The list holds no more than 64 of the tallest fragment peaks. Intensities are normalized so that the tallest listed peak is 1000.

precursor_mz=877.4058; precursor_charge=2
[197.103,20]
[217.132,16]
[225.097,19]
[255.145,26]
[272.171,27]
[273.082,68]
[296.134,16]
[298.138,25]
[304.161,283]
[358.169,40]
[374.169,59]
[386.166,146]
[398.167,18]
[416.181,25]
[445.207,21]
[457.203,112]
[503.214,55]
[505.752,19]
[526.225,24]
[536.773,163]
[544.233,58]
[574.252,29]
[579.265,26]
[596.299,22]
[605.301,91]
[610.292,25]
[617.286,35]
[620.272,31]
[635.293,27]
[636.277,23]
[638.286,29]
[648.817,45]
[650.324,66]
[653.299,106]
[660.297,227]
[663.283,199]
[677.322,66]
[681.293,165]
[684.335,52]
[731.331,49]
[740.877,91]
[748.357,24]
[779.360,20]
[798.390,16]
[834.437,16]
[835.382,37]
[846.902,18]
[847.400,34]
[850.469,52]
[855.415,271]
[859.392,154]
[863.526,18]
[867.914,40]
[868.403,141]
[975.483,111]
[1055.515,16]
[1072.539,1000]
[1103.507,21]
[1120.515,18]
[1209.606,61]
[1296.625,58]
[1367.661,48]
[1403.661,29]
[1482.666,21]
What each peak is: {"y10": 1072.539, "b6-H2O": 663.283, "b6": 681.293, "y10²⁺": 536.773, "b3": 386.166, "prec-NH3²⁺": 868.403, "b4": 457.203, "y9": 975.483, "a6": 653.299, "y11²⁺": 605.301, "y14²⁺": 740.877, "b2": 273.082, "y6": 650.324, "y11": 1209.606, "y12": 1296.625, "b5": 544.233, "y13²⁺": 684.335, "y13": 1367.661, "y12²⁺": 648.817, "a3": 358.169, "prec-H2O²⁺": 867.914, "y2": 272.171, "y2-NH3": 255.145, "b5-H2O": 526.225, "y11-H2O²⁺": 596.299, "b10": 1103.507, "y7": 779.360, "int(SH-CO)": 197.103, "int(SH)": 225.097, "int(ASH)": 296.134, "y15²⁺": 798.390, "y10-NH3": 1055.515}
Suggested sequence: [Carbamyl]-NDIASHPPVEGSYAPR picked at isotope +1, probability 90%
Chemical formula: C75H113N23O26 | Bond coverage: 10 of 15 | Source protein: Staphylococcal nuclease domain-containing protein 1 (SND1, Q7KZF4) | Residues: 716-731 | Order not fixed by the main ion series: P8-V9, G11-A14, P15-R16

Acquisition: Organism(s): Homo sapiens. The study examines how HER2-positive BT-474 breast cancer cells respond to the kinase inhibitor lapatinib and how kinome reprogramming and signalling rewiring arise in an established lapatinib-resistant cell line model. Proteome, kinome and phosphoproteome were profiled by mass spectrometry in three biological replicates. Experimental condition: strain: BT-474; material: cultured breast cancer cells; extract: full proteome, hydrophilic strong anion exchange fractionation; fraction: 10. Proteolysis was carried out with trypsin. Precursor fragmentation: HCD.